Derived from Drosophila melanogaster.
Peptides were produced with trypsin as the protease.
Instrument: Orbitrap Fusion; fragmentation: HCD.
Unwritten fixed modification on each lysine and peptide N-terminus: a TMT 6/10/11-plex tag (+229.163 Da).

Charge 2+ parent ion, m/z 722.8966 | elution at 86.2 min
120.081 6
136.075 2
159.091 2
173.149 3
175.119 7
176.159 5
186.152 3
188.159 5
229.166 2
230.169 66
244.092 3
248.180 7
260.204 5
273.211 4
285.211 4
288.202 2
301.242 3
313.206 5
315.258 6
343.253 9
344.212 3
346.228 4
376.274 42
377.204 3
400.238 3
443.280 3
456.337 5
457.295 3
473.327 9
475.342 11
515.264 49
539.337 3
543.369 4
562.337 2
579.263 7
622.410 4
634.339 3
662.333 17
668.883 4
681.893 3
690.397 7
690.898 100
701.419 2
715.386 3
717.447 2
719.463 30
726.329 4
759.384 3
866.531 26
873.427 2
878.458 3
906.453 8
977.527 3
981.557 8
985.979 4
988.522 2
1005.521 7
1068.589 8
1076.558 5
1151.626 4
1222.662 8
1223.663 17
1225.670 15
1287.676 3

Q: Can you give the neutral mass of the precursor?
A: It is 1443.779 Da, since (m/z − 1.00728) × 2 gives that value.

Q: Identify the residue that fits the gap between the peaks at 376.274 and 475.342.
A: The interval measures 99.068 and matches valine (V), residue mass 99.068.

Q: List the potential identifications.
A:
1. M[Oxidation]SDFPFVK (0.99)

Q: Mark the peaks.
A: 376.274 y(1), 475.342 y(2), 622.410 y(3), 719.463 y(4), 866.531 y(5), 981.557 y(6), 1068.589 y(7), 377.204 b(1), 579.263 b(3), 726.329 b(4), 400.238 b(2)-CH4SO, 515.264 b(3)-CH4SO, 662.333 b(4)-CH4SO, 759.384 b(5)-CH4SO, 906.453 b(6)-CH4SO, 1005.521 b(7)-CH4SO, 690.898 p-CH4SO²⁺, 120.081 imm. F, 230.169 intact tag

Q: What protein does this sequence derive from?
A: Vesicle-fusing ATPase 1 (comt, P46461), residues 559 to 566.